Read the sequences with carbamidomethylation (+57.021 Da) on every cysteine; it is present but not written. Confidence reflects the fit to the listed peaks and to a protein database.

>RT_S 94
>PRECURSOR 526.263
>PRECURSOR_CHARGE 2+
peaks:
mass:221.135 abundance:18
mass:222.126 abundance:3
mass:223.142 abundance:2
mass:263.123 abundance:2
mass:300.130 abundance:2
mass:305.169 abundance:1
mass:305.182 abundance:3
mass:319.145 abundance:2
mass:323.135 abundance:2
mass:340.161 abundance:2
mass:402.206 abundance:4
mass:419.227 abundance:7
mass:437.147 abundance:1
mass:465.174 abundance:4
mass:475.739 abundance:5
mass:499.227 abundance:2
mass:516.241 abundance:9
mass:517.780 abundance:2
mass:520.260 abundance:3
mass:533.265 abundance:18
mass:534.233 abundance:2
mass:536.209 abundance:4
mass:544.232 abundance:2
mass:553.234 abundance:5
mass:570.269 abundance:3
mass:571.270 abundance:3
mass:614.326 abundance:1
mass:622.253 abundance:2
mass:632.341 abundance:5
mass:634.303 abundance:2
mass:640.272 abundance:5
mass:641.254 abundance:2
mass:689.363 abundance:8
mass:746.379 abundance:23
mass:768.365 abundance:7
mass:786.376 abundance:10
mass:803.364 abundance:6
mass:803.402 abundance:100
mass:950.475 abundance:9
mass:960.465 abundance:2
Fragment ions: 305.182 is y_3+, 419.227 is y_4+, 533.265 is y_5+, 632.341 is y_6+, 689.363 is y_7+, 746.379 is y_8+, 803.402 is y_9+, 402.206 is y_9++, 950.475 is y_10+, 475.739 is y_10++, 516.241 is y_5-NH3+, 614.326 is y_6-H2O+, 786.376 is y_9-NH3+, 300.130 is int. NNA
Suggested sequence: TFGGGVNNASK (almost certain)
Mods: none | Molecular formula: C44H70N14O16 | Share of listed intensity explained: 71% | Precursor neutral mass: 1050.511 Da

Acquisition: Digest: trypsin. Data were collected on timsTOF Pro.